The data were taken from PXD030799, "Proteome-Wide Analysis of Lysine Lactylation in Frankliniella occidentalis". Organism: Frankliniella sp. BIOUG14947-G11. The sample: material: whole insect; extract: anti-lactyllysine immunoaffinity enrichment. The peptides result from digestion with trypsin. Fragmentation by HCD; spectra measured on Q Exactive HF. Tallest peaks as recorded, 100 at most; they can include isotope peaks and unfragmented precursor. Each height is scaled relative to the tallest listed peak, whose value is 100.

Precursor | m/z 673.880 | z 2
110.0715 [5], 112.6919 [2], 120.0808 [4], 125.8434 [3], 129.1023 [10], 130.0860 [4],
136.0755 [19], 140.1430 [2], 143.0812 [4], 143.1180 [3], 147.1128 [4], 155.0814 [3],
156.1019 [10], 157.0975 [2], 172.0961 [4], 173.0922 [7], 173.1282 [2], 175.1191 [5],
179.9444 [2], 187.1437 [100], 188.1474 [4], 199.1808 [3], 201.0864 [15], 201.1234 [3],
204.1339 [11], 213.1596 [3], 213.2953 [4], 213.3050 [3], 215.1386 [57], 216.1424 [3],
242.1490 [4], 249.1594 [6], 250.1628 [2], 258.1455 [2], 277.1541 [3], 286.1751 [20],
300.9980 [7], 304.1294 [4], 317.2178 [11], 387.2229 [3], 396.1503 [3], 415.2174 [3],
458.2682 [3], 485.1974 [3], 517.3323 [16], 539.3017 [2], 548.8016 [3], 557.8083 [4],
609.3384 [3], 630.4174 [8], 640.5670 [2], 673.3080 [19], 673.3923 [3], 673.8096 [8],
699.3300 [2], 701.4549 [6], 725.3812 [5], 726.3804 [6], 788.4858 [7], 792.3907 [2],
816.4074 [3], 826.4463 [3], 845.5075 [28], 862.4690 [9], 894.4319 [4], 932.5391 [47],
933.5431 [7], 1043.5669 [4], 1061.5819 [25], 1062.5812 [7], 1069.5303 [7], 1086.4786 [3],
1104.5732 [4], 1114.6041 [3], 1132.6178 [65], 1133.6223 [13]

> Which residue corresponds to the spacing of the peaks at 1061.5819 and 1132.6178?
It works out to 71.0359, which fits alanine (A) (residue mass 71.0371).

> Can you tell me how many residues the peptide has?
Number of residues: 13.

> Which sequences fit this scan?
TLAESGSAIK(+72.02)LGK - fairly confident, 90%

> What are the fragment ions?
[(129.1023, "y1-H2O"), (130.0860, "y1-NH3"), (147.1128, "y1"), (173.0922, "int. AE-CO"), (187.1437, "a2"), (188.1474, "a2 M+1"), (201.0864, "int. AE"), (204.1339, "y2"), (215.1386, "b2"), (216.1424, "b2 M+1"), (286.1751, "b3"), (317.2178, "y3"), (387.2229, "a4"), (415.2174, "b4"), (517.3323, "y4"), (557.8083, "y11-H2O^2"), (630.4174, "y5"), (699.3300, "b8-H2O"), (701.4549, "y6"), (788.4858, "y7"), (845.5075, "y8"), (932.5391, "y9"), (933.5431, "y9 M+1"), (1043.5669, "y10-H2O"), (1061.5819, "y10"), (1062.5812, "y10 M+1"), (1114.6041, "y11-H2O"), (1132.6178, "y11"), (1133.6223, "y11 M+1")]

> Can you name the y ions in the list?
y1, y2, y3, y4, y5, y6, y7, y8, y9, y10 and y11.

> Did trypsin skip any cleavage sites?
None.

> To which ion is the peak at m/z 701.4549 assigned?
Peak at m/z 701.4549, assigned y6: the last 6 residues (AIKLGK), charge 1+.

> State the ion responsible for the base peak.
The identity of the m/z 187.1437 peak is a2: the first 2 residues (TL), charge 1+, minus CO.